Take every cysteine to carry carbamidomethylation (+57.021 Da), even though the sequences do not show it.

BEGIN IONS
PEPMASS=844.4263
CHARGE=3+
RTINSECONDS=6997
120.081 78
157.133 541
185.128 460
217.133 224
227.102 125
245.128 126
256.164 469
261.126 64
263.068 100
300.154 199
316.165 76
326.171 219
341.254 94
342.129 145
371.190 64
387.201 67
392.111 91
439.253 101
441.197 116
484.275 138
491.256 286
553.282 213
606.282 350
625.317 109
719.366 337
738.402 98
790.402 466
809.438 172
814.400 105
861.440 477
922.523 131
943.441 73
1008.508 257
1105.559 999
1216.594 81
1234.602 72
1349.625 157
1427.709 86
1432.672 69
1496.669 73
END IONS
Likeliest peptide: ALAIDPEVLLM[Oxidation]DEPFAALDSQTR [99%]
Theoretical neutral mass: 2530.2625 Da
Identified fragments: 491.256 -> y4; 606.282 -> y5; 719.366 -> y6; 790.402 -> y7; 861.440 -> y8; 1008.508 -> y9; 1105.559 -> y10; 553.282 -> y10 2+; 1234.602 -> y11; 1349.625 -> y12; 1496.669 -> y13; 185.128 -> b2; 256.164 -> b3; 484.275 -> b5; 809.438 -> b8; 922.523 -> b9; 387.201 -> y3-NH3; 1216.594 -> y11-H2O; 1432.672 -> y13-CH4SO; 157.133 -> a2; 217.133 -> int PF-CO; 227.102 -> int PE; 245.128 -> int PF; 261.126 -> int LM[Oxidation]; 263.068 -> int M[Oxidation]D; 300.154 -> int AID; 316.165 -> int PFA; 326.171 -> int IDP; 342.129 -> int DPE; 371.190 -> int AALD; 392.111 -> int M[Oxidation]DE; 439.253 -> int PEVL; 441.197 -> int DPEV; 120.081 -> imm(F)

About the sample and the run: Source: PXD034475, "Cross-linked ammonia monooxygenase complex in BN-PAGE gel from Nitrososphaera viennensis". The sample analysed here came from Nitrososphaera viennensis EN76. Sample conditions: strain: EN76; material: membrane protein complex (ammonia monooxygenase band); treatment: DSSO cross-linking; medium: freshwater medium with ammonium chloride and pyruvate, continuous culture; extract: DDM membrane extract, BN-PAGE band 7. Digestion: trypsin. Mass spectrometer: Q Exactive HF. Fragmentation method: HCD.